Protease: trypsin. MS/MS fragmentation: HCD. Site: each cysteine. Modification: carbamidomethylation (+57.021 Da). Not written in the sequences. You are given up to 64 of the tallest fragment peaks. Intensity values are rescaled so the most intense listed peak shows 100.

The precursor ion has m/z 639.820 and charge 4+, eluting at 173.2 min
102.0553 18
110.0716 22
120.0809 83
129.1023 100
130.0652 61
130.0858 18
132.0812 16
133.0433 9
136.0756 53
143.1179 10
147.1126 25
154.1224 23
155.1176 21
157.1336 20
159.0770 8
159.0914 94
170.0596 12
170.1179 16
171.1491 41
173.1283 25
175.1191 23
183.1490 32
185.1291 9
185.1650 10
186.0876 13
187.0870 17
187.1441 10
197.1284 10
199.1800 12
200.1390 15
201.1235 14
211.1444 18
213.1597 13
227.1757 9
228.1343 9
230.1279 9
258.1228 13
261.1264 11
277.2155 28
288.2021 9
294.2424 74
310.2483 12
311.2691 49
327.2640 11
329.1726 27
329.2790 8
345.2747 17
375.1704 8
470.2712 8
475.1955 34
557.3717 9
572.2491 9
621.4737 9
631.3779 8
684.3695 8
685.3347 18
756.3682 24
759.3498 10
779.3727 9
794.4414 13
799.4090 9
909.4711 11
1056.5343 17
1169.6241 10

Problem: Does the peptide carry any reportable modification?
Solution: Yes, this peptide carries oxidation on M12.

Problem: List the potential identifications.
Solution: KADCPIAWANLM(+15.99)LFDYKDQLK, very strong, 99%

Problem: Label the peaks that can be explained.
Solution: 120.0809 (immonium F), 129.1023 (y1-H2O), 130.0858 (y1-NH3), 133.0433 (immonium C(cam)), 136.0756 (immonium Y), 147.1126 (y1), 159.0914 (immonium W), 200.1390 (b2), 375.1704 (internal NLM(+15.99)), 475.1955 (b4), 572.2491 (b5), 631.3779 (y5), 685.3347 (b6), 756.3682 (b7), 794.4414 (y6), 799.4090 (y13-NH3(2+)), 909.4711 (y7), 1056.5343 (y8), 1169.6241 (y9)